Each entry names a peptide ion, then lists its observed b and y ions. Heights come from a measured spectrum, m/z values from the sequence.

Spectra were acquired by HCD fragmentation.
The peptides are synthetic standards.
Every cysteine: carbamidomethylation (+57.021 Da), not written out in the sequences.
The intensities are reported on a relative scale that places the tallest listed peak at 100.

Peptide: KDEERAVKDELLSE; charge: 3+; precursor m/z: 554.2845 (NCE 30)
148.06 84 y_1
235.09 100 y_2
244.13 4 b_2
348.18 5 y_3
373.17 3 b_3
414.71 2 b_7++
478.76 2 b_8++
502.21 1 b_4
536.28 9 b_9++
590.30 8 y_5
600.80 14 b_10++
657.34 58 b_11++
709.36 3 y_12++
713.88 72 b_12++
729.35 1 b_6
757.40 19 b_13++
766.88 15 y_13++
828.42 8 b_7
833.43 1 y_7
956.52 1 b_8
1071.54 1 b_9

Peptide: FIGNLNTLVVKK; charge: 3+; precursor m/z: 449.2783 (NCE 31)
147.11 76 y_1
261.16 39 b_2
275.21 54 y_2
318.18 9 b_3
344.24 7 y_6++
374.28 39 y_3
401.26 8 y_7++
432.22 11 b_4
457.81 28 y_8++
473.34 76 y_4
514.83 15 y_9++
543.34 100 y_10++
545.31 8 b_5
586.43 32 y_5
599.88 22 y_11++
687.48 45 y_6
760.40 7 b_7
801.52 58 y_7
914.60 20 y_8
1085.67 5 y_10

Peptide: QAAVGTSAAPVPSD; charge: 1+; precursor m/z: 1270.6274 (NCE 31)
200.10 8 b_2
221.08 2 y_2
271.14 11 b_3
318.13 100 y_3
370.21 8 b_4
417.20 3 y_4
514.25 24 y_5
528.28 7 b_6
585.29 16 y_6
615.31 5 b_7
686.35 15 b_8
757.38 19 b_9
854.44 4 b_10
953.51 7 b_11

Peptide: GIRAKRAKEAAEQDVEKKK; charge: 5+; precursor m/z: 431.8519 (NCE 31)
147.11 62 y_1
171.11 11 b_2
275.21 42 y_2
316.21 53 y_5++
337.55 24 b_9+++
361.22 38 b_10+++
384.90 44 b_11+++
403.30 31 y_3
427.92 47 b_12+++
437.75 31 y_7++
441.29 42 b_8++
470.60 40 b_13+++
502.27 27 y_8++
505.81 49 b_9++
508.95 100 b_14+++
532.35 71 y_4
537.79 38 y_9++
541.33 51 b_10++
573.31 22 y_10++
576.85 42 b_11++
641.37 58 b_12++
746.44 22 y_6
762.92 47 b_14++

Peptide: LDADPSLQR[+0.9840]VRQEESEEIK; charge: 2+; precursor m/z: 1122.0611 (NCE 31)
147.11 5 y_1
229.12 5 b_2
260.20 13 y_2
300.16 1 b_3
389.24 6 y_3
415.18 5 b_4
518.28 2 y_4
605.31 8 y_5
712.35 6 b_7
734.36 2 y_6
840.41 2 b_8
914.97 100 y_15++
972.49 2 y_16++
992.47 5 b_17++
1008.01 17 y_17++
1049.01 4 b_18++
1065.52 2 y_18++
1147.56 6 y_9
1246.63 3 y_10

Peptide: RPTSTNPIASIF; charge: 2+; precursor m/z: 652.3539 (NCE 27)
166.09 25 y_1
279.17 29 y_2
329.17 10 b_6++
355.21 2 b_3
366.20 6 y_3
377.70 97 b_7++
434.24 95 b_8++
437.24 5 y_4
469.76 89 b_9++
513.27 49 b_10++
543.29 3 b_5
569.81 5 b_11++
647.38 8 y_6
657.33 100 b_6
867.47 43 b_8
938.51 56 b_9
1025.54 86 b_10
1138.62 10 b_11

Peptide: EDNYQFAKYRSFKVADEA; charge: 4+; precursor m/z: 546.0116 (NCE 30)
219.10 7 y_2
245.08 28 b_2
334.12 7 y_3
359.12 4 b_3
405.16 5 y_4
438.57 7 y_11+++
462.25 7 y_12+++
504.23 5 y_5
511.27 59 y_13+++
511.77 2 y_9++
553.95 41 y_14+++
593.30 33 y_10++
608.31 100 y_15+++
616.64 7 b_15+++
646.32 76 y_16+++
657.35 39 y_11++
684.67 40 y_17+++
692.86 40 y_12++
766.40 70 y_13++
830.43 29 y_14++
911.96 7 y_15++

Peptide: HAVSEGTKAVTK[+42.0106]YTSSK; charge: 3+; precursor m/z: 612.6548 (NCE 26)
147.11 6 y_1
209.10 46 b_2
234.14 4 y_2
308.17 12 b_3
321.18 7 y_3
422.22 5 y_4
441.23 39 b_9++
490.76 21 b_10++
524.25 6 b_5
577.82 11 y_10++
585.29 15 y_5
656.86 19 y_12++
682.32 18 b_7
755.39 7 y_6
764.90 30 y_14++
801.91 5 b_15++
810.41 6 b_8
814.43 100 y_15++
849.95 54 y_16++
856.44 48 y_7
955.51 29 y_8
1026.55 31 y_9

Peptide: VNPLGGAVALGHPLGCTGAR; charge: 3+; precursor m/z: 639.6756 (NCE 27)
214.12 21 b_2
311.17 4 b_3
416.21 7 y_8++
424.26 1 b_4
484.74 1 y_9++
569.79 3 y_11++
605.31 11 y_12++
621.28 4 y_6
654.85 8 y_13++
690.36 5 y_14++
718.88 16 y_15++
747.39 100 y_16++
803.93 25 y_17++
831.41 22 y_8
852.45 90 y_18++
968.47 4 y_9
1025.49 8 y_10
1138.58 4 y_11
1209.62 3 y_12

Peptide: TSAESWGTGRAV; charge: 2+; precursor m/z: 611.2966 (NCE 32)
118.09 7 y_1
189.09 19 b_2
260.12 9 b_3
345.22 2 y_3
373.70 1 y_7++
389.17 8 b_4
402.25 14 y_4
476.20 3 b_5
503.29 15 y_5
552.76 2 b_11++
560.32 100 y_6
746.39 59 y_7
833.43 87 y_8
962.47 38 y_9
1033.51 35 y_10
1104.51 1 b_11
1120.54 6 y_11

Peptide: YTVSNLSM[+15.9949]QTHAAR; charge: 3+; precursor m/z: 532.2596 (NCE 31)
175.12 17 y_1
227.63 2 y_4++
246.16 20 y_2
265.12 57 b_2
278.15 8 y_5++
317.19 31 y_3
342.18 2 y_6++
415.70 9 y_7++
451.22 4 b_4
454.25 37 y_4
459.22 50 y_8++
515.76 31 y_9++
555.30 32 y_5
565.26 1 b_5
572.78 30 y_10++
616.30 100 y_11++
665.83 51 y_12++
683.36 33 y_6
716.35 14 y_13++
830.39 19 y_7
917.43 51 y_8
1030.51 10 y_9
1144.55 3 y_10
1231.58 5 y_11